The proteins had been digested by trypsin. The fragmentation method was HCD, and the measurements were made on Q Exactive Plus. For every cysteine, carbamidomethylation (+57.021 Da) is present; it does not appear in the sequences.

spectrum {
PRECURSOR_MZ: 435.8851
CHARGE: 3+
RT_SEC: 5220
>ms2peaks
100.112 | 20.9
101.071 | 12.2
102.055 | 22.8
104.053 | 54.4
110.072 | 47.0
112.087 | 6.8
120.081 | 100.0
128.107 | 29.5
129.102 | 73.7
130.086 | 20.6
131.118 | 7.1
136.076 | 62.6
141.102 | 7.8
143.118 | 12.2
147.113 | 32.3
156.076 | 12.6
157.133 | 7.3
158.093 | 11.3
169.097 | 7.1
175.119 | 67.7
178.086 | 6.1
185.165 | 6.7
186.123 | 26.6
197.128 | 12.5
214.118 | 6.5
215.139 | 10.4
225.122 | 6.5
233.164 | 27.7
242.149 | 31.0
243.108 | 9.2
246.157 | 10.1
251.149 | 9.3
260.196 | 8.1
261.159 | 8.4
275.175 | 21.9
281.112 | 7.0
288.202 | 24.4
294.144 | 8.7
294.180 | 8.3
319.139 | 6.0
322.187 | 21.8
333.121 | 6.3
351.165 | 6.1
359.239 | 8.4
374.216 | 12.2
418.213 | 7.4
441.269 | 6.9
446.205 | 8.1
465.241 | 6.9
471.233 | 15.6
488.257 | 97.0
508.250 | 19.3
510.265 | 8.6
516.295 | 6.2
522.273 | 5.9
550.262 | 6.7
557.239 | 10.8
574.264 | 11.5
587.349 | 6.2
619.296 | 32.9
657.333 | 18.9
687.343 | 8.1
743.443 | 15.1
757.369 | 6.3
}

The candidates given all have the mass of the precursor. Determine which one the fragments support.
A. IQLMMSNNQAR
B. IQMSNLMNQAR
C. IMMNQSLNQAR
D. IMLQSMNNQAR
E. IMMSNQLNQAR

It is B, IQMSNLMNQAR. Match counts for b and y ions: 5 for A, 8 for B, 4 for C, 4 for D and 4 for E.

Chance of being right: 99%
Interpreted peaks: 101.071 imm(Q), 104.053 imm(M), 112.087 imm(R-NH3), 158.093 y1-NH3, 175.119 y1, 225.122 b2-NH3, 242.149 b2, 246.157 y2, 333.121 int MSN, 374.216 y3, 446.205 int MSNL, 471.233 y4-NH3, 488.257 y4, 557.239 b5-NH3, 574.264 b5, 619.296 y5, 687.343 b6